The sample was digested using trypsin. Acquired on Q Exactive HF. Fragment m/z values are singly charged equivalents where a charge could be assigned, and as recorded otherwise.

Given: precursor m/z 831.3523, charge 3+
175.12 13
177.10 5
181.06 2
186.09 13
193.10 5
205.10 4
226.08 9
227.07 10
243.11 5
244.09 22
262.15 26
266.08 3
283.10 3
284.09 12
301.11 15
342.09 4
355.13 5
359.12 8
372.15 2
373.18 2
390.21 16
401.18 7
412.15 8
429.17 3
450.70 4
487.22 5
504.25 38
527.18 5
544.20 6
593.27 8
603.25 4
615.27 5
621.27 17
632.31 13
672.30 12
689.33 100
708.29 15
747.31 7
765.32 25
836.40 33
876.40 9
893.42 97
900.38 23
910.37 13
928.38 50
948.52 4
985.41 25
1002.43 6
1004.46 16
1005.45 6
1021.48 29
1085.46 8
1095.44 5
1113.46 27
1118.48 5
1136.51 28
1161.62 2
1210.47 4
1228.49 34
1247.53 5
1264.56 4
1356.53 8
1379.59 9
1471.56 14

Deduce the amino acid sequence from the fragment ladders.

The precursor ion at m/z 831.3523 carries charge 3+, so its neutral mass is 2491.035 Da.

The y series is read from the C-terminus and starts from water plus a proton (19.018):
y1 175.12: +156.10 = R
y2 262.15: +87.03 = S
y3 390.21: +128.06 = Q
y4 504.25: +114.04 = N
y5 632.31: +128.06 = Q
y6 689.33: +57.02 = G
y7 836.40: +147.07 = F
y8 893.42: +57.02 = G
y9 1021.48: +128.06 = Q
y10 1136.51: +115.03 = D
y11 1264.56: +128.05 = Q
y12 1379.59: +115.03 = D
MH+ minus the last y ion: 1112.45 = unidentified residues

Stepping through the b ions from the N-terminus, beginning from a proton (1.007):
b 401.18: +400.17 = unidentified residues
b 621.27: +220.09 = a gap (could be G + Y, in either order)
b 708.29: +87.02 = S
b 765.32: +57.03 = G
b 928.38: +163.06 = Y
b 985.41: +57.03 = G
b 1113.46: +128.05 = Q
b 1228.49: +115.03 = D
b 1471.56: +243.07 = a gap (could be D + Q, or E + N, in either order)

Sequence with mass gaps: <400.17><220.09>SGYGQDQDQGFGQNQSR.

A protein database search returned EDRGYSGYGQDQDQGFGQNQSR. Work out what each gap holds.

EDR weighs 400.171, for the gap of 400.17.
GY weighs 220.085, for the gap of 220.09.
Peptide mass: 2491.038 Da (calculated).

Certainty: firm
What each peak is:
y(6) 689.33
y(8) 893.42
b(8) 928.38
y(4) 504.25
b(11) 1228.49
y(7) 836.40
y(9) 1021.48
y(10) 1136.51
b(10) 1113.46
y(2) 262.15
b(7) 765.32
b(9) 985.41
a(8) 900.38
internal QD 244.09
b(5) 621.27
y(3) 390.21
y(9)-NH3 1004.46
b(6) 708.29
internal GQD 301.11
b(13) 1471.56
y(1) 175.12
internal GQ 186.09
y(5) 632.31
b(8)-H2O 910.37
y(6)-NH3 672.30
b(2)-H2O 227.07
y(12) 1379.59
y(8)-NH3 876.40
a(10) 1085.46
a(5) 593.27
internal DQD 359.12
b(7)-H2O 747.31
b(3) 401.18
b(10)-H2O 1095.44
y(4)-NH3 487.22
internal GF-CO 177.10
internal QN 243.11
y(11) 1264.56
internal GF 205.10
b(11)-H2O 1210.47
b(5)-H2O 603.25
internal GQDQ 429.17
a(3) 373.18
internal QDQ 372.15